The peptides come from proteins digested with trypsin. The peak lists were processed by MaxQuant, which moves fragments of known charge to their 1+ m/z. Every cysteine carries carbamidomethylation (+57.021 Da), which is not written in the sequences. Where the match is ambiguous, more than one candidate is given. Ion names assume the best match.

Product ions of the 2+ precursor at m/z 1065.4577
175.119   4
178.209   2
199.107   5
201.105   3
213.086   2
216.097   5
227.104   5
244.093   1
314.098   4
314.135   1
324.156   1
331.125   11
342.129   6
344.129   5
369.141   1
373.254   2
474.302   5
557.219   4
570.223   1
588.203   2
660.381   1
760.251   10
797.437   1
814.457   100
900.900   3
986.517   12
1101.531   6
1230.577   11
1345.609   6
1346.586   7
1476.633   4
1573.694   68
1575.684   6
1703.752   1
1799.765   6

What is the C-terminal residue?
Arginine (R)

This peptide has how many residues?
The peptide is 19 residues long.

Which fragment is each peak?
175.12	y1
199.11	int. PE-CO
213.09	int. DP
216.10	b2
227.10	int. PE
244.09	int. QD
314.10	b3-NH3
324.16	int. PEP
331.13	b3
342.13	int. DPE
344.13	int. PMD
373.25	y3
474.30	y4
557.22	b5
570.22	int. PEPMD
660.38	y5
797.44	y7-NH3
814.46	y7
1101.53	y10
1230.58	y11
1345.61	y12
1476.63	y13
1573.69	y14

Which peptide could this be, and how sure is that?
#1 SQDPEPMDEDGDPGWTVVR | confident, 99%

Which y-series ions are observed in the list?
y1, y3, y4, y5, y7, y10, y11, y12, y13 and y14.